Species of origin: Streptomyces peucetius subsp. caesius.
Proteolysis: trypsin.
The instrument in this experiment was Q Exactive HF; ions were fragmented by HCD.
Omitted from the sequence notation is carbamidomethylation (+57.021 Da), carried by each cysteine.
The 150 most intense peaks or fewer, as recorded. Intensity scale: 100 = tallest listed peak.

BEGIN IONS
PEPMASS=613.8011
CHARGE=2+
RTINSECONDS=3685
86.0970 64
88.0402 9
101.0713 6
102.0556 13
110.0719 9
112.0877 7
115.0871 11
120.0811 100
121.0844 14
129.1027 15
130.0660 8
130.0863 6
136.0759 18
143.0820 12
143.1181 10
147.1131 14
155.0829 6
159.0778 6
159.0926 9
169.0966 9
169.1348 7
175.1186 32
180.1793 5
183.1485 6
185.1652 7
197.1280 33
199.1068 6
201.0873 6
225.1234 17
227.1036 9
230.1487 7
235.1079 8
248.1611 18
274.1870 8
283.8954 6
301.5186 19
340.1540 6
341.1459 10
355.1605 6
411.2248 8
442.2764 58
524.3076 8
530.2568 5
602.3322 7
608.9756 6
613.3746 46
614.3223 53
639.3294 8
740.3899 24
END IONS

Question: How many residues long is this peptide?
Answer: The peptide is 10 residues long.

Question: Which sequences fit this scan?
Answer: (-17.03)-QLDFTDLYTK
ID confidence: secure
Close rivals: -

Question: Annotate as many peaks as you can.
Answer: 120.0811 -> imm. F, 86.0970 -> imm. L/I, 197.1280 -> a2, 740.3899 -> y6, 136.0759 -> imm. Y, 248.1611 -> y2, 225.1234 -> b2, 129.1027 -> y1-H2O, 147.1131 -> y1, 121.0844 -> imm. F isotope, 88.0402 -> imm. D, 411.2248 -> y3, 524.3076 -> y4, 639.3294 -> y5, 230.1487 -> y2-H2O, 101.0713 -> imm. Q, 340.1540 -> b3, 130.0863 -> y1-NH3

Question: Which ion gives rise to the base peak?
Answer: The signal at m/z 120.0811 is annotated imm. F: the immonium ion of phenylalanine.